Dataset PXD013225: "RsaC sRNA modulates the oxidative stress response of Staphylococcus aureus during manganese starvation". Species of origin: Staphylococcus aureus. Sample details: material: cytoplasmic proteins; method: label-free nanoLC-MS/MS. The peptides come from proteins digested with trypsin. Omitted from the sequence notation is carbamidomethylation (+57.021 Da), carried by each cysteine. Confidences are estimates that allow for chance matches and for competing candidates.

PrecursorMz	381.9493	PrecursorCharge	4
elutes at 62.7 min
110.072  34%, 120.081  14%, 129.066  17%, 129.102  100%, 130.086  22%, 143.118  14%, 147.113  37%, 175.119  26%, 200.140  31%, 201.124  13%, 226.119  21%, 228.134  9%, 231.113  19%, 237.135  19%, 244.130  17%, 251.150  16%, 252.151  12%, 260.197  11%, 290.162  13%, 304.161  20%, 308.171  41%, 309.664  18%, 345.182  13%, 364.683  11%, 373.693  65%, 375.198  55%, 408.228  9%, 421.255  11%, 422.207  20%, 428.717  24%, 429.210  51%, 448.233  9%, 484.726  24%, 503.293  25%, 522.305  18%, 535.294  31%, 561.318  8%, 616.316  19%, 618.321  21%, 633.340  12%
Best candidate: AVHLTEQGADKAER (99%)
Monoisotopic mass: 1523.7692 Da; Precursor mass error: -0.7 ppm; Explained intensity: 61%; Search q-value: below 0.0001; From protein: Protein translocase subunit SecA 1 (secA1, Q99VM2); Order taken from the database: A1-H3, E6-Q7
Explained peaks: imm H = 110.072 | internal GA = 129.066 | a2 = 143.118 | y1 = 175.119 | internal KA = 200.140 | internal VH = 237.135 | internal DK = 244.130 | internal HL = 251.150 | y4 2+ = 252.151 | b3-H2O = 290.162 | y2 = 304.161 | b3 = 308.171 | y5 2+ = 309.664 | y6 2+ = 345.182 | y7 2+ = 373.693 | y3 = 375.198 | b4 = 421.255 | y8-H2O 2+ = 428.717 | y8-NH3 2+ = 429.210 | y4 = 503.293 | b5 = 522.305 | y5 = 618.321 | b6-H2O = 633.340